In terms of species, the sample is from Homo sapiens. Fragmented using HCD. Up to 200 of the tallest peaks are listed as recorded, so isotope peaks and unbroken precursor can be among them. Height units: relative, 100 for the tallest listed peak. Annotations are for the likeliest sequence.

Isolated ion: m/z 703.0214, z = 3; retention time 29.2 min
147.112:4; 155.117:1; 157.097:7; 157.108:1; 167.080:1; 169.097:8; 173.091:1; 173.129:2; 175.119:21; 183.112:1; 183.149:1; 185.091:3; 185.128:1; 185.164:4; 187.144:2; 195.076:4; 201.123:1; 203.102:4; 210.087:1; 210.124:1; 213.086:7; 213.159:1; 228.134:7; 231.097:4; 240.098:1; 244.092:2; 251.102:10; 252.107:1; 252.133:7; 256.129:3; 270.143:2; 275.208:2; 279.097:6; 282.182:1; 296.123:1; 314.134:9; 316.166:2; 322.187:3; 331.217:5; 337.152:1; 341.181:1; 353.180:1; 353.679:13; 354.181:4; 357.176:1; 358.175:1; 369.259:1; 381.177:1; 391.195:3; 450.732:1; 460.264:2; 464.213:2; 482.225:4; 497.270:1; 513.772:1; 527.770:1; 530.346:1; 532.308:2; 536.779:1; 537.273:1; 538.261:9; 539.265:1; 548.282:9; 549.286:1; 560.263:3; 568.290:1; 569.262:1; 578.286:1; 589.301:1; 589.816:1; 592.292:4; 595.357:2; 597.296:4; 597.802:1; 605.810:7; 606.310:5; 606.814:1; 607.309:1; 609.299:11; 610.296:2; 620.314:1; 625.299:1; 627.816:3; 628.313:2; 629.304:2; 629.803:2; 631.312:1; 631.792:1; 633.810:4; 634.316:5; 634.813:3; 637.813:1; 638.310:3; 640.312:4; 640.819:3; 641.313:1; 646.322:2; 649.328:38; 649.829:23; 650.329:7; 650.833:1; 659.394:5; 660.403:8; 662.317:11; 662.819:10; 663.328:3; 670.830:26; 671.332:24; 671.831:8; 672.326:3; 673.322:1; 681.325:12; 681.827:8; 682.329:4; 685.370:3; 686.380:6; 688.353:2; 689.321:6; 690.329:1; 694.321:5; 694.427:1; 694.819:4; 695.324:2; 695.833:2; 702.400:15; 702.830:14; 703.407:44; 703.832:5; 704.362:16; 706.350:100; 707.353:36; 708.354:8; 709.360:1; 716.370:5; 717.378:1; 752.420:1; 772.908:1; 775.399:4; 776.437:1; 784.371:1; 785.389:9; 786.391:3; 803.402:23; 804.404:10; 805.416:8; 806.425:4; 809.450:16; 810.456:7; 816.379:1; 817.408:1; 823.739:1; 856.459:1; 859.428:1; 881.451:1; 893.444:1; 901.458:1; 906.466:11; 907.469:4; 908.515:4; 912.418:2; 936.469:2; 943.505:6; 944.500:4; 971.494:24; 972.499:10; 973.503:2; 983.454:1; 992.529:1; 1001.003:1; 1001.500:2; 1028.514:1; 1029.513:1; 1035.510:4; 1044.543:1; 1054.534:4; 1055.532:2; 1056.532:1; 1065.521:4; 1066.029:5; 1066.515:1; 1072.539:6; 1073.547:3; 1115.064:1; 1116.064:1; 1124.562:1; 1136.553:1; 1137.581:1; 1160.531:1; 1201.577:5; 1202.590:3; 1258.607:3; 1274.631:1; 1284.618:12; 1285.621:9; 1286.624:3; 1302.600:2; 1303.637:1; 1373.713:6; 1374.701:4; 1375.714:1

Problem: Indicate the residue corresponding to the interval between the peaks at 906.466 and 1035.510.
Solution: Spacing 129.044 -> glutamate (E), residue mass 129.043.

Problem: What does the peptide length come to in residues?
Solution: Residue count: 19.

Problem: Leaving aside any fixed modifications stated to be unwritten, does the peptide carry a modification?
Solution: No modification to report.

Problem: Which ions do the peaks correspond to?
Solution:
175.119 y1
391.195 y3
538.261 y4
609.299 y5
706.350 y6
353.679 y6^2+
906.466 y8
1035.510 y9
1136.553 y10
279.097 b2
548.282 b4
716.370 b6
803.402 b7
450.732 b8^2+
971.494 b9
1072.539 b10
536.779 b10^2+
1201.577 b11
157.108 y1-H2O
689.321 y6-NH3
560.263 y10-NH3^2+
1054.534 b10-H2O
527.770 b10-H2O^2+
592.292 b11-H2O^2+
1284.618 b12-H2O
893.444 b17-H2O^2+
251.102 a2
1044.543 a10
157.097 internal SP-CO
167.080 internal SP-H2O
169.097 internal PA
173.091 internal AT
173.129 internal TV-CO
183.112 internal TV-H2O
185.091 internal SP
201.123 internal TV
203.102 internal TE-CO
213.086 internal TE-H2O
231.097 internal TE
252.133 internal PAT-H2O
256.129 internal PAS
270.143 internal PAT
316.166 internal PAF
353.180 internal PASP
357.176 internal SPAT
252.107 a2 13C
354.181 y6^2+ 13C
539.265 y4 13C
549.286 b4 13C
690.329 y6-NH3 13C
707.353 y6 13C
708.354 y6 13C2
709.360 y6 13C3
717.378 b6 13C
804.404 b7 13C
907.469 y8 13C
972.499 b9 13C
973.503 b9 13C2
1055.532 b10-H2O 13C
1056.532 b10-H2O 13C2
1073.547 b10 13C
1202.590 b11 13C
1285.621 b12-H2O 13C
1286.624 b12-H2O 13C2

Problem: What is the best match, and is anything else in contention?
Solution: DYIRPASPATETVPAFSER (confident)

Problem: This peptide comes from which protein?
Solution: Staphylococcal nuclease domain-containing protein 1 (SND1, Q7KZF4), residues 420 to 438.

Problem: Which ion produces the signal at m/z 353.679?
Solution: mz=353.679; ion=y6^2+; description=the last 6 residues (PAFSER), charge 2+

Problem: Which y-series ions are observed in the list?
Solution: y1, y3, y4, y5, y6, y8, y9 and y10.